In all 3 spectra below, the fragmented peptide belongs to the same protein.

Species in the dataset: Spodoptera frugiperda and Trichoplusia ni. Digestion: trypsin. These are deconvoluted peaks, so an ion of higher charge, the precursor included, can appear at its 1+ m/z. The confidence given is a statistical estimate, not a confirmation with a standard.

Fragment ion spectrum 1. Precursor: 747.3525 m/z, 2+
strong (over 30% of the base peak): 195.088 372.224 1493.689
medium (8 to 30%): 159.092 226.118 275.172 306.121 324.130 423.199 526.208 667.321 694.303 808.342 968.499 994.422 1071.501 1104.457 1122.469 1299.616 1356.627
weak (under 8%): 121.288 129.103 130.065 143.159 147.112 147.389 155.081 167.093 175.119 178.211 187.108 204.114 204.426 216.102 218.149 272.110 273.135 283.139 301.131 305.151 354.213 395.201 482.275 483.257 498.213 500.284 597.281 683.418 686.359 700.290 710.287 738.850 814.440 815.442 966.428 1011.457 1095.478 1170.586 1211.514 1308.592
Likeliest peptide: HGEVCPANWQPGAK
Confidence: 99%
Fragment matches: 129.103 [y1-H2O]; 147.112 [y1]; 155.081 [int. PG]; 159.092 [Imm-W]; 167.093 [a2]; 195.088 [b2]; 218.149 [y2]; 226.118 [int. QP]; 273.135 [int. NW-CO]; 275.172 [y3]; 283.139 [int. PAN]; 301.131 [int. NW]; 306.121 [b3-H2O]; 324.130 [b3]; 354.213 [y4-H2O]; 372.224 [y4]; 395.201 [a4]; 423.199 [b4]; 483.257 [y5-NH3]; 498.213 [a5]; 500.284 [y5]; 526.208 [b5]; 597.281 [int. PANWQ]; 686.359 [y6]; 694.303 [b7]; 738.850 [precursor-NH3^2]; 808.342 [b8]; 966.428 [a9]; 968.499 [y9]; 994.422 [b9]; 1071.501 [y10]; 1104.457 [b10-H2O]; 1122.469 [b10]; 1170.586 [y11]; 1299.616 [y12]; 1356.627 [y13]; 1493.689 [precursor]

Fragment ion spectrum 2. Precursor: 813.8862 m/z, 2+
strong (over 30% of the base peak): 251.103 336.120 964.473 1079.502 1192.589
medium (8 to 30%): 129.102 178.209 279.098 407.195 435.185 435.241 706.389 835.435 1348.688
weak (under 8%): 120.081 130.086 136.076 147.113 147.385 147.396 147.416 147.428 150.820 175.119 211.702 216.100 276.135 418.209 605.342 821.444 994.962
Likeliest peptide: DYGVLN[+0.9840]EETGIPYR
Confidence: 99%
Fragment matches: 136.076 [Imm-Y]; 175.119 [y1]; 251.103 [a2]; 279.098 [b2]; 336.120 [b3]; 407.195 [a4]; 418.209 [y3-NH3]; 435.185 [b4]; 605.342 [y5]; 706.389 [y6]; 835.435 [y7]; 964.473 [y8]; 1079.502 [y9]; 1192.589 [y10]; 1348.688 [y12]

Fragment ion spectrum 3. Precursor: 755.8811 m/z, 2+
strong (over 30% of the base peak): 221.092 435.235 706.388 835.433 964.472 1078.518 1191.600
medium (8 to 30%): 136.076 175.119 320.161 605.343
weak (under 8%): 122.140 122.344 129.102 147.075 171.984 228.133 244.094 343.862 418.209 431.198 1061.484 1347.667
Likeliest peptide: YGVLNEETGIPYR
Confidence: 99%
Fragment matches: 136.076 [Imm-Y]; 175.119 [y1]; 221.092 [b2]; 228.133 [int. LN]; 244.094 [int. NE]; 320.161 [b3]; 418.209 [y3-NH3]; 435.235 [y3]; 605.343 [y5]; 706.388 [y6]; 835.433 [y7]; 964.472 [y8]; 1061.484 [y9-NH3]; 1078.518 [y9]; 1191.600 [y10]

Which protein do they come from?
thioredoxin-dependent peroxiredoxin (LOC113493007, A0A7E5VE60, Trichoplusia ni).

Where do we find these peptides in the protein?
DYGVLNEETGIPYR (181-194), YGVLNEETGIPYR (182-194), HGEVCPANWQPGAK (235-248).

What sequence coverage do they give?
The coverage comes to 28 of 265 residues, or 11%.